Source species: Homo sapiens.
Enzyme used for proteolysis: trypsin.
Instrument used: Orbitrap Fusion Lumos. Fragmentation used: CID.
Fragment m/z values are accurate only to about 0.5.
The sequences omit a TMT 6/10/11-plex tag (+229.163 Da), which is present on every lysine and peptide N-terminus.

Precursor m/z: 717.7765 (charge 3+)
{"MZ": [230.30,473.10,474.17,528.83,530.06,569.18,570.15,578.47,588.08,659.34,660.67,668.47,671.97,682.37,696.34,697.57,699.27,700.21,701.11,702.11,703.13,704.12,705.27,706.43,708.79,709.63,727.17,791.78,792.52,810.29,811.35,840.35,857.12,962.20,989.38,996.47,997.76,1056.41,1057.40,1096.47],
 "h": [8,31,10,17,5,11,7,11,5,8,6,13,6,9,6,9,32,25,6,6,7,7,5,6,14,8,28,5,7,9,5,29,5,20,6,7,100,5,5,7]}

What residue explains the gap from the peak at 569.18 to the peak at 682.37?
The interval measures 113.19 and matches leucine or isoleucine (L/I), residue mass 113.08.

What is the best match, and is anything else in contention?
PIEIQWVKPEPK - 99%

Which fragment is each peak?
m/z 699.27: y4
m/z 473.10: y2
m/z 840.35: b10++
m/z 727.17: b8++
m/z 528.83: y5++
m/z 578.47: y6++
m/z 569.18: b3
m/z 474.17: y2 iso1
m/z 682.37: b4
m/z 810.29: b5
m/z 996.47: b6
m/z 791.78: y9++
m/z 811.35: b5 iso1
m/z 1056.41: y5

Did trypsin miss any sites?
It has none.

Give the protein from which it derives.
Ribosome biogenesis protein BRX1 homolog (BRIX1, Q8TDN6), residues 315 to 326.

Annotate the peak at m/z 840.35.
At m/z 840.35 the ion is b10++, which denotes the first 10 residues (PIEIQWVKPE), charge 2+.